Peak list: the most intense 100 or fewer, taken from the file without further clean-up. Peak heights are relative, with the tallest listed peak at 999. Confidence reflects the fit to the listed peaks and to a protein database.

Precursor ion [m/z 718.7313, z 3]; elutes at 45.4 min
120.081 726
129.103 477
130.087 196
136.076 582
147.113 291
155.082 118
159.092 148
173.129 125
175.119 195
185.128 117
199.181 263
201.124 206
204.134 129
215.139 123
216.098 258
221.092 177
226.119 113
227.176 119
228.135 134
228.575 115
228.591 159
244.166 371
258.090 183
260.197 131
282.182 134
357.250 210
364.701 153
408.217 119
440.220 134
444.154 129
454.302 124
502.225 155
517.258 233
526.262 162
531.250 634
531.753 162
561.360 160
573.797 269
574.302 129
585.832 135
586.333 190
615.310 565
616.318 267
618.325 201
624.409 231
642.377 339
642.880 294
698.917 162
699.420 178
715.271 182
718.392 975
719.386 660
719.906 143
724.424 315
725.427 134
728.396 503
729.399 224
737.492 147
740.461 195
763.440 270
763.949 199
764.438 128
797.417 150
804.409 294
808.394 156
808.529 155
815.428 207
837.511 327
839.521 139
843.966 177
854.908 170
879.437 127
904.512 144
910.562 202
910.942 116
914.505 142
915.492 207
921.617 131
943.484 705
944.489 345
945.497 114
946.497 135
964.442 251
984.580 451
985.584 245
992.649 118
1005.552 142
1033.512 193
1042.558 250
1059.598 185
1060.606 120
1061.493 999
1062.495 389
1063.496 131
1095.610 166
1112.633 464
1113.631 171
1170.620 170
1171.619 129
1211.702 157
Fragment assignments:
- immonium F, 120.081
- y1-H2O, 129.103
- y1-NH3, 130.087
- immonium Y, 136.076
- y1, 147.113
- y2, 260.197
- b6++, 364.701
- b7++, 408.217
- b4, 502.225
- y5, 561.360
- b5, 615.310
- b5 isotope, 616.318
- y6, 724.424
- y6 isotope, 725.427
- b6, 728.396
- b6 isotope, 729.399
- b13++, 797.417
- b7, 815.428
- y7, 837.511
- a8, 915.492
- b8, 943.484
- b8 isotope, 944.489
- b8 2nd isotope, 945.497
- b8 3rd isotope, 946.497
- y8, 984.580
- y8 isotope, 985.584
- b9, 1042.558
- y9-NH3, 1095.610
- y9, 1112.633
- y9 isotope, 1113.631
- b10, 1170.620
- b10 isotope, 1171.619
- y10, 1211.702
Assignment: RSEELLSQVQFLYTSLLK [firm, 99%]
PTMs: none | Molecular formula: C98H160N24O30 | Theoretical neutral mass: 2153.1732 Da | Precursor error: -0.5 ppm | Matched intensity: 39% | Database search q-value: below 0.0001 | Source protein: Centrosomal protein of 55 kDa (CEP55, Q53EZ4)

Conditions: Sample organism: Homo sapiens. The study characterises the protein content of stress granules in a neural human cell model carrying wild-type FUS or the ALS-linked FUS P525L mutant. Stress granules induced by arsenite were immunoprecipitated through GFP-tagged G3BP1, with beads-only controls, in triplicate. Sample conditions: material: stress granule immunoprecipitate; genotype: FUS wild type; treatment: anti-GFP pull-down (GFP-G3BP1); stress: sodium arsenite 0.5 mM. Peptides were generated by digestion with trypsin. Run on Orbitrap Exploris 480, fragmented with HCD.